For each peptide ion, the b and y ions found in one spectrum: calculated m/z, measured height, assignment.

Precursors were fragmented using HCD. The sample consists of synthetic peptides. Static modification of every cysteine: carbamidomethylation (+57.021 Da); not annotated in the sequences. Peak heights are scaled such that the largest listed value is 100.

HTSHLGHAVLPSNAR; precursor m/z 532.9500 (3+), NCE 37
m=175.1190 h=17.0 "y1"
m=239.1139 h=14.2 "b2"
m=272.6455 h=11.2 "y5++"
m=326.1459 h=11.1 "b3"
m=385.6883 h=65.4 "b7++"
m=421.2068 h=45.3 "b8++"
m=470.7410 h=14.6 "b9++"
m=482.7698 h=8.4 "y9++"
m=544.2838 h=100.0 "y5"
m=576.2889 h=10.8 "b5"
m=633.3104 h=17.9 "b6"
m=657.3679 h=41.7 "y6"
m=756.4363 h=45.2 "y7"
m=827.4734 h=46.9 "y8"
m=1021.5538 h=15.4 "y10"

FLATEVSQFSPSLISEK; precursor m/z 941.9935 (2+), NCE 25
m=147.1128 h=8.8 "y1"
m=261.1598 h=42.1 "b2"
m=276.1554 h=7.8 "y2"
m=332.1969 h=23.8 "b3"
m=363.1874 h=85.0 "y3"
m=433.2445 h=16.9 "b4"
m=476.2715 h=26.6 "y4"
m=504.2740 h=0.4 "y9++"
m=562.2871 h=32.1 "b5"
m=568.3033 h=0.6 "y10++"
m=589.3555 h=6.6 "y5"
m=611.8193 h=0.9 "y11++"
m=661.3535 h=35.3 "y12++"
m=661.3555 h=35.3 "b6"
m=676.3876 h=3.4 "y6"
m=725.8748 h=0.9 "y13++"
m=748.3876 h=7.9 "b7"
m=773.4404 h=68.7 "y7"
m=776.3987 h=6.1 "y14++"
m=811.9172 h=5.6 "y15++"
m=860.4724 h=85.3 "y8"
m=868.4593 h=0.7 "y16++"
m=876.4462 h=12.7 "b8"
m=1007.5408 h=63.7 "y9"
m=1023.5146 h=14.3 "b9"
m=1110.5466 h=8.5 "b10"
m=1135.5994 h=24.9 "y10"
m=1207.5994 h=0.7 "b11"
m=1222.6313 h=100.0 "y11"
m=1294.6313 h=0.8 "b12"
m=1321.6998 h=37.4 "y12"
m=1407.7155 h=2.0 "b13"
m=1450.7424 h=14.4 "y13"
m=1520.7996 h=4.5 "b14"
m=1551.7900 h=10.1 "y14"
m=1607.8315 h=0.6 "b15"
m=1622.8271 h=7.2 "y15"

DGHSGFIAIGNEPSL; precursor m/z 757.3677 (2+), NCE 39
m=110.0706 h=30.4 "Imm-H"
m=132.1019 h=11.2 "y1"
m=219.1339 h=49.6 "y2"
m=310.1146 h=36.7 "b3"
m=316.1867 h=100.0 "y3"
m=397.1466 h=21.2 "b4"
m=454.1681 h=25.0 "b5"
m=601.2365 h=74.7 "b6"
m=714.3206 h=46.8 "b7"
m=785.3577 h=53.0 "b8"
m=898.4418 h=11.3 "b9"
m=955.4632 h=5.0 "b10"
m=1069.5061 h=2.8 "b11"
m=1198.5487 h=1.7 "b12"

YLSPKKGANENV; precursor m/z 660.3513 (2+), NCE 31
m=118.0863 h=3.2 "y1"
m=232.1292 h=20.2 "y2"
m=277.1547 h=100.0 "b2"
m=364.1867 h=37.3 "b3"
m=478.7616 h=19.9 "y9++"
m=522.2776 h=61.8 "y10++"
m=544.7904 h=10.2 "b10++"
m=578.8196 h=10.3 "y11++"
m=601.8118 h=29.3 "b11++"
m=731.3682 h=12.6 "y7"
m=859.4632 h=12.0 "y8"
m=956.5160 h=61.5 "y9"
m=959.5309 h=4.8 "b9"
m=1043.5480 h=66.8 "y10"
m=1088.5735 h=12.1 "b10"

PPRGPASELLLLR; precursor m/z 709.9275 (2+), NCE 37
m=175.1190 h=92.1 "y1"
m=195.1128 h=4.2 "b2"
m=288.2030 h=8.5 "y2"
m=351.2139 h=27.7 "b3"
m=396.7036 h=19.6 "b8++"
m=401.2871 h=5.6 "y3"
m=408.2354 h=7.3 "b4"
m=453.2456 h=40.3 "b9++"
m=509.7876 h=34.6 "b10++"
m=514.3712 h=5.0 "y4"
m=566.3297 h=12.4 "b11++"
m=576.3253 h=3.2 "b6"
m=612.8748 h=55.4 "y11++"
m=627.4552 h=25.1 "y5"
m=661.4012 h=56.4 "y12++"
m=756.4978 h=2.6 "y6"
m=792.3999 h=28.5 "b8"
m=843.5298 h=7.9 "y7"
m=905.4839 h=26.8 "b9"
m=914.5670 h=2.8 "y8"
m=1011.6197 h=26.8 "y9"
m=1018.5680 h=32.8 "b10"
m=1068.6411 h=100.0 "y10"
m=1131.6521 h=26.5 "b11"
m=1224.7423 h=3.7 "y11"
m=1244.7361 h=20.8 "b12"

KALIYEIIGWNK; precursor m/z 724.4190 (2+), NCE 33
m=147.1128 h=22.6 "y1"
m=200.1394 h=30.9 "b2"
m=261.1557 h=67.2 "y2"
m=313.2234 h=55.5 "b3"
m=416.2524 h=0.8 "b7++"
m=426.3075 h=58.0 "b4"
m=447.2350 h=26.7 "y3"
m=504.2565 h=94.3 "y4"
m=511.7689 h=0.7 "y8++"
m=589.3708 h=15.2 "b5"
m=594.3448 h=1.1 "b10++"
m=617.3406 h=52.2 "y5"
m=651.3663 h=0.8 "b11++"
m=718.4134 h=24.3 "b6"
m=730.4246 h=33.3 "y6"
m=831.4974 h=32.2 "b7"
m=859.4672 h=35.5 "y7"
m=944.5815 h=17.1 "b8"
m=1001.6030 h=16.9 "b9"
m=1022.5306 h=100.0 "y8"
m=1135.6146 h=42.1 "y9"
m=1187.6823 h=8.9 "b10"
m=1248.6987 h=37.8 "y10"
m=1301.7252 h=3.5 "b11"
m=1319.7358 h=24.7 "y11"

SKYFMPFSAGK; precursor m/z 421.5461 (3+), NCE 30
m=147.1128 h=22.8 "y1"
m=204.1343 h=39.1 "y2"
m=216.1343 h=13.4 "b2"
m=275.1714 h=22.4 "y3"
m=303.6659 h=43.2 "y6++"
m=329.1569 h=3.3 "b5++"
m=362.2034 h=72.1 "y4"
m=379.1976 h=7.0 "b3"
m=509.2718 h=48.8 "y5"
m=526.2660 h=51.1 "b4"
m=606.3246 h=100.0 "y6"
m=657.3065 h=18.5 "b5"

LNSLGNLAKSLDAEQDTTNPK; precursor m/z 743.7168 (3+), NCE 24
m=147.1128 h=3.1 "y1"
m=228.1343 h=52.0 "b2"
m=244.1656 h=26.9 "y2"
m=315.1663 h=30.6 "b3"
m=358.2085 h=7.1 "y3"
m=402.1983 h=7.8 "y7++"
m=428.2504 h=4.9 "b4"
m=456.2691 h=1.0 "b9++"
m=459.2562 h=6.8 "y4"
m=466.7196 h=4.1 "y8++"
m=485.2718 h=3.3 "b5"
m=499.7851 h=4.7 "b10++"
m=502.2382 h=2.7 "y9++"
m=556.3271 h=2.3 "b11++"
m=559.7516 h=2.1 "y10++"
m=560.3038 h=13.4 "y5"
m=599.3148 h=2.7 "b6"
m=613.8406 h=12.7 "b12++"
m=616.2937 h=1.1 "y11++"
m=649.3591 h=5.2 "b13++"
m=659.8097 h=1.6 "y12++"
m=675.3308 h=35.3 "y6"
m=712.3988 h=3.6 "b7"
m=713.8804 h=6.5 "b14++"
m=723.8572 h=13.6 "y13++"
m=759.3757 h=26.8 "y14++"
m=777.9097 h=5.3 "b15++"
m=783.4359 h=3.1 "b8"
m=803.3893 h=38.4 "y7"
m=815.9178 h=12.1 "y15++"
m=835.4232 h=4.5 "b16++"
m=872.9392 h=17.5 "y16++"
m=885.9471 h=1.4 "b17++"
m=901.4500 h=100.0 "y17++"
m=932.4319 h=19.2 "y8"
m=957.9920 h=27.7 "y18++"
m=993.4924 h=8.0 "b19++"
m=998.5629 h=4.5 "b10"
m=1001.5080 h=95.0 "y19++"
m=1003.4691 h=17.1 "y9"
m=1058.5294 h=22.6 "y20++"
m=1111.6470 h=3.0 "b11"
m=1118.4960 h=22.9 "y10"
m=1226.6740 h=4.5 "b12"
m=1231.5801 h=2.7 "y11"
m=1297.7111 h=2.3 "b13"
m=1318.6121 h=6.0 "y12"
m=1426.7537 h=3.4 "b14"
m=1446.7070 h=1.5 "y13"

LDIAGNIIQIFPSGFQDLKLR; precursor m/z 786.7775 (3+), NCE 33
m=175.1190 h=6.4 "y1"
m=229.1183 h=36.9 "b2"
m=288.2030 h=5.6 "y2"
m=342.2024 h=25.5 "b3"
m=413.2395 h=5.1 "b4"
m=416.2980 h=4.5 "y3"
m=460.2716 h=1.0 "y7++"
m=488.7823 h=3.2 "y8++"
m=529.3820 h=15.3 "y4"
m=532.2984 h=4.9 "y9++"
m=580.8248 h=50.5 "y10++"
m=584.3038 h=12.2 "b6"
m=644.4090 h=5.2 "y5"
m=654.3589 h=31.9 "y11++"
m=697.3879 h=13.2 "b7"
m=710.9010 h=6.2 "y12++"
m=772.4676 h=6.5 "y6"
m=774.9303 h=7.8 "y13++"
m=810.4720 h=3.7 "b8"
m=831.4723 h=12.3 "y14++"
m=888.0143 h=2.1 "y15++"
m=919.5359 h=3.3 "y7"
m=938.5306 h=6.3 "b9"
m=945.0358 h=1.6 "y16++"
m=973.5466 h=6.5 "y17++"
m=976.5574 h=9.1 "y8"
m=1009.0651 h=8.4 "y18++"
m=1051.6146 h=1.8 "b10"
m=1063.5895 h=12.1 "y9"
m=1065.6072 h=3.5 "y19++"
m=1123.1206 h=2.7 "y20++"
m=1160.6422 h=100.0 "y10"
m=1307.7107 h=41.2 "y11"
m=1420.7947 h=17.5 "y12"
m=1548.8533 h=11.2 "y13"
m=1661.9374 h=2.1 "y14"

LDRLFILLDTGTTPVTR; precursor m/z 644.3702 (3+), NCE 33
m=175.1190 h=6.3 "y1"
m=229.1183 h=7.9 "b2"
m=236.6475 h=12.6 "y4++"
m=276.1666 h=4.2 "y2"
m=287.1714 h=3.6 "y5++"
m=323.1896 h=2.5 "b5++"
m=375.2350 h=4.2 "y3"
m=379.7316 h=5.7 "b6++"
m=385.2194 h=4.2 "b3"
m=436.2737 h=8.3 "b7++"
m=472.2878 h=70.3 "y4"
m=492.8157 h=1.0 "b8++"
m=498.3035 h=3.5 "b4"
m=550.3292 h=2.8 "b9++"
m=573.3355 h=24.6 "y5"
m=600.8530 h=3.5 "b10++"
m=643.8694 h=1.0 "y12++"
m=645.3719 h=27.8 "b5"
m=674.3832 h=32.6 "y6"
m=731.4046 h=65.4 "y7"
m=758.4559 h=86.7 "b6"
m=773.9456 h=6.3 "y14++"
m=832.4523 h=36.8 "y8"
m=871.5400 h=100.0 "b7"
m=947.4792 h=49.4 "y9"
m=984.6241 h=25.8 "b8"
m=1060.5634 h=11.6 "y10"
m=1099.6510 h=27.3 "b9"
m=1200.6987 h=1.6 "b10"
m=1257.7201 h=4.3 "b11"